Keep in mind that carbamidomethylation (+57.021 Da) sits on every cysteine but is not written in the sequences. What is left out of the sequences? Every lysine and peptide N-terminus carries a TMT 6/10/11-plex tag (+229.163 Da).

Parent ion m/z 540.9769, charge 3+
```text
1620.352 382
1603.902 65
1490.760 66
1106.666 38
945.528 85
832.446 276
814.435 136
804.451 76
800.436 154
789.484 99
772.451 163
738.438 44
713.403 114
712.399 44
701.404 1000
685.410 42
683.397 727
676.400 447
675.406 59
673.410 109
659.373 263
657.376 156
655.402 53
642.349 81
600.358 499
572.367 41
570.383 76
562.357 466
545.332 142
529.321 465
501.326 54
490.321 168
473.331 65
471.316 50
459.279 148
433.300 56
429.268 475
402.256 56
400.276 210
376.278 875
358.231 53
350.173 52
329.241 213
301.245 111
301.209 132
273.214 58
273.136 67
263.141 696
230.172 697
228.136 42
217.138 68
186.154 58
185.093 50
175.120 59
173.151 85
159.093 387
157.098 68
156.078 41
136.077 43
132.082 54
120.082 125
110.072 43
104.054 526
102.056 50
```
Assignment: VAEATMLNWK (99%)
Mods: only the fixed ones | Theoretical neutral mass: 1619.9111 Da | Error: -1.4 ppm | Cleavages seen: 9 of 9 | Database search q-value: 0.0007 | Protein: Dihydrolipoyllysine-residue succinyltransferase component of 2-oxoglutarate dehydrogenase complex (sucB, P52993) | Protein positions: 15-24 | Neutral mass: 1619.909 Da | Residues whose order the peaks leave open: none
Ions assigned:
mz,ion
701.404,b5
376.278,y1
683.397,b5-H2O
230.172,cleaved tag
104.054,immonium M
600.358,b4
562.357,y2
529.321,b3
676.400,y3
159.093,immonium W
832.446,b6
659.373,y3-NH3
329.241,b1
400.276,b2
772.451,y4-NH3
545.332,y2-NH3
814.435,b6-H2O
301.245,a1
673.410,a5
789.484,y4
945.528,b7
804.451,a6
501.326,a3
102.056,immonium E
228.136,LN internal

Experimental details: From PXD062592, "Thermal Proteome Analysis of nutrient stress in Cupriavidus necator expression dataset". Material from Cupriavidus necator H16 was analysed. The study examines how Cupriavidus necator H16 responds to nitrogen limitation, which induces PHA bioplastic production. Cells were grown 48 h in minimal gluconate medium with full or limited ammonium. They were compared by expression proteomics and by TMT-labelled thermal proteome profiling of intact cells across a heat gradient. Sample details: strain: H16; material: cells. Protease used: trypsin. The instrument used was Q Exactive. Charge deconvolution was applied to those fragments whose charge was readable.